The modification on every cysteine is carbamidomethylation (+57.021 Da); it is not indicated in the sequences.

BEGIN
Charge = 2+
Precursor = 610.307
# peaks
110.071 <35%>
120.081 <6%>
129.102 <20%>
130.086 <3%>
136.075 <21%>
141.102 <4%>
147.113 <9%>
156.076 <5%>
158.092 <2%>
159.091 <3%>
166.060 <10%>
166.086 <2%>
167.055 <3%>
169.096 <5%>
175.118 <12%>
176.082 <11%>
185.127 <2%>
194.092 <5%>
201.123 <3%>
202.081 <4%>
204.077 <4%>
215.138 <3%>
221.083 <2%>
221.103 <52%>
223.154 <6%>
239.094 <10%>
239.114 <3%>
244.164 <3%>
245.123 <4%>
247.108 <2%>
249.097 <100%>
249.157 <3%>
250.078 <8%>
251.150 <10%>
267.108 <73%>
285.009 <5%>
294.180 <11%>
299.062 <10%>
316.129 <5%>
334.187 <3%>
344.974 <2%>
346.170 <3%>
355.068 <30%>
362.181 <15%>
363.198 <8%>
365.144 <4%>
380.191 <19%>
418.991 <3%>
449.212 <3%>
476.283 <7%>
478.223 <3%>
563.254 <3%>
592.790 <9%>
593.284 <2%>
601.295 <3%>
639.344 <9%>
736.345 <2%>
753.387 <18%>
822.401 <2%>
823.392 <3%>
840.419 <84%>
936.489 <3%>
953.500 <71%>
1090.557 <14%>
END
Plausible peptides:
* EHLSNYLTSR: confident
Chemical formula: C52H82N16O18 | Bonds covered: 8 of 9 | Protein: Nucleolar protein 58 (DASC09_049470, A0AAV5QSQ8) | Location: 270-279 | Measured neutral mass: 1218.599 Da | Order taken from the database: T8-S9
What each peak is: 249.097 is b2-H2O; 840.419 is y7; 267.108 is b2; 953.500 is y8; 110.071 is immonium H; 136.075 is immonium Y; 380.191 is b3; 753.387 is y6; 362.181 is b3-H2O; 1090.557 is y9; 175.118 is y1; 251.150 is internal HL; 639.344 is y5; 363.198 is y3; 476.283 is y4; 223.154 is internal HL-CO; 365.144 is internal SNY; 245.123 is y2-NH3; 202.081 is internal SN; 449.212 is b4-H2O; 563.254 is b5-H2O; 201.123 is internal LS; 239.114 is a2; 601.295 is precursor-H2O^2+; 346.170 is y3-NH3; 823.392 is y7-NH3; 215.138 is internal LT; 822.401 is y7-H2O; 158.092 is y1-NH3

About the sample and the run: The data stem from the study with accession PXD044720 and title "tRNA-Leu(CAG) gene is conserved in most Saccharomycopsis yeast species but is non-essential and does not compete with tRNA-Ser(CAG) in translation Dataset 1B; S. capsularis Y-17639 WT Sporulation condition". This one is from Saccharomycopsis capsularis. Recorded for this sample: strain: Y-17639; genotype: wild type; material: cells; medium: YM agar; time: 24 days; condition: sporulation. The sample was digested using trypsin. Mass spectrometer: Q Exactive. Fragment m/z values are singly charged equivalents where a charge could be assigned, and as recorded otherwise.